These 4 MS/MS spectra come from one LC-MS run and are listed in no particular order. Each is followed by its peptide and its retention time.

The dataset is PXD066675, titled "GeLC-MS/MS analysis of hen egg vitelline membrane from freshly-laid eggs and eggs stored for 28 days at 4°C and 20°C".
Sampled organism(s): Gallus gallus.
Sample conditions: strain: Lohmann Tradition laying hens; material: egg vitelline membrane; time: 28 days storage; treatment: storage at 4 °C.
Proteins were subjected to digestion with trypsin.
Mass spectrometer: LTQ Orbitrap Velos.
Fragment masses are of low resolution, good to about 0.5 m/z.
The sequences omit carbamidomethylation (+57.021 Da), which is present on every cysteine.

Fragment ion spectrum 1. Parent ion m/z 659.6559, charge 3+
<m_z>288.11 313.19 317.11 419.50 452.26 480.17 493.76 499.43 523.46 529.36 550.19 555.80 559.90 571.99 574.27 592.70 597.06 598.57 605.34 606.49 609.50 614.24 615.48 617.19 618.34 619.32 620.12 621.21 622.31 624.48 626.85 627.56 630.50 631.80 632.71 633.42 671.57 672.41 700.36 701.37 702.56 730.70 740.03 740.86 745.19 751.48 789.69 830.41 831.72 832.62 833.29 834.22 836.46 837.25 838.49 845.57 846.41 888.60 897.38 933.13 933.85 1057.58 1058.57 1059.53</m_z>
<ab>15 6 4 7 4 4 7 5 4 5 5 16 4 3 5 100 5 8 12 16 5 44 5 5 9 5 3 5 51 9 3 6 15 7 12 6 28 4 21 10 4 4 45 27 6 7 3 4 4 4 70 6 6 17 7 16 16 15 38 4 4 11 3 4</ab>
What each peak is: {"y2": 288.11, "b3": 313.19, "b4": 499.43, "y13+++": 555.80, "y14+++": 598.57, "y5 or b10++": 605.34, "y10++": 614.24, "b5-H2O": 618.34, "y15+++": 622.31, "y11++": 671.57, "y12++": 740.03, "y13++": 833.29, "b14++": 845.57, "y14++": 897.38}
Proposed peptide: IAQWHDQSSRYSTELR, very high, 99%
Retention time: 31.7 min

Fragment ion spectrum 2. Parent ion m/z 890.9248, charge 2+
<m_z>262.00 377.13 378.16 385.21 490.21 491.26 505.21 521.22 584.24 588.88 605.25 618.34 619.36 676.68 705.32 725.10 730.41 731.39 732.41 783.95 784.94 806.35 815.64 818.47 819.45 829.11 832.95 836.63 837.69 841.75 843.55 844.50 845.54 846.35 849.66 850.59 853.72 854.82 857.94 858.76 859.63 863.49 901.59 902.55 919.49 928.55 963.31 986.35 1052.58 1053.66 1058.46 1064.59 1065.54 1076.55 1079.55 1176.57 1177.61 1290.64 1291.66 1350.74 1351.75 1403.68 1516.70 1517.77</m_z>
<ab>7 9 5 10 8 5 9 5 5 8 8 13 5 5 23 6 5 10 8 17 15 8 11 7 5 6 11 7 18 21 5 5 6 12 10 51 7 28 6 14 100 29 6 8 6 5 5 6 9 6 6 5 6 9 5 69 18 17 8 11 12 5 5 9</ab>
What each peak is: {"b4": 491.26, "y4": 505.21, "y10++": 588.88, "b5": 605.25, "y5": 618.34, "y5 M+1": 619.36, "y6": 705.32, "y13++": 783.95, "y7": 818.47, "y7 M+1": 819.45, "y8-H2O": 901.59, "y8-NH3": 902.55, "y8": 919.49, "b8": 963.31, "b9-H2O": 1058.46, "b9": 1076.55, "y9": 1079.55, "y10": 1176.57, "y10 M+1": 1177.61, "y11": 1290.64, "y11 M+1": 1291.66}
Proposed peptide: ITFENPCTLSIENDK, very high, 99%
Retention time: 81.3 min

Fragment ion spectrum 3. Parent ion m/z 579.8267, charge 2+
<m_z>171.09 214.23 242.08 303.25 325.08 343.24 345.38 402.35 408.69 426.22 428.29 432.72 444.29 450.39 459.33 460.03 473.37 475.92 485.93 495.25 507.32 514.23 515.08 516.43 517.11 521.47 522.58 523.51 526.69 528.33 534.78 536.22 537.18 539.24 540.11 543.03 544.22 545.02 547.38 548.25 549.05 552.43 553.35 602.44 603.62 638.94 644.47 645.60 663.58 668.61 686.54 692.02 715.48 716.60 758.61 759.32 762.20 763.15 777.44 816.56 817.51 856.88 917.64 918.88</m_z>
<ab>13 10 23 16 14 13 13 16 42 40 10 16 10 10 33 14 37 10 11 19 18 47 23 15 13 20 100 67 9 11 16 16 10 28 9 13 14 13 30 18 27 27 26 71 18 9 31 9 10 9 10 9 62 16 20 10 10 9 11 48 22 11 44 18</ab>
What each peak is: {"b2": 171.09, "a3": 214.23, "b3": 242.08, "y2": 303.25, "b4": 343.24, "y3": 402.35, "y7++": 408.69, "b5-H2O": 426.22, "b5": 444.29, "y8++": 459.33, "y4": 473.37, "b6-H2O": 539.24, "b6-H2O M+1": 540.11, "y5": 602.44, "y5 M+1": 603.62, "y6": 715.48, "y6 M+1": 716.60, "y7": 816.56, "y7 M+1": 817.51, "y8": 917.64}
Proposed peptide: [Acetyl]-AGATTIEAVKR, very high, 99%
Retention time: 35.2 min

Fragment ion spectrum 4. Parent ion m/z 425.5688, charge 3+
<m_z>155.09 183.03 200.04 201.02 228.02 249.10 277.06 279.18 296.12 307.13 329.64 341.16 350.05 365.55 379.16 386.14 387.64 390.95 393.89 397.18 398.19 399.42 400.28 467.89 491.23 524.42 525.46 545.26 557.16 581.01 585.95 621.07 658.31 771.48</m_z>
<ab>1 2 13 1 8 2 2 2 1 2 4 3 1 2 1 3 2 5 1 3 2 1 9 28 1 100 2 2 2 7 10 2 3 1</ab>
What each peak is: {"a2": 200.04, "b2": 228.02, "y5++": 329.64, "b3": 341.16, "y6++": 386.14, "y9+++": 387.64, "y3": 397.18, "y7++": 467.89, "y8++": 524.42, "y4": 557.16, "y9++": 581.01, "y5": 658.31}
Proposed peptide: NLIYITCHLK, very high, 99%
Retention time: 58.2 min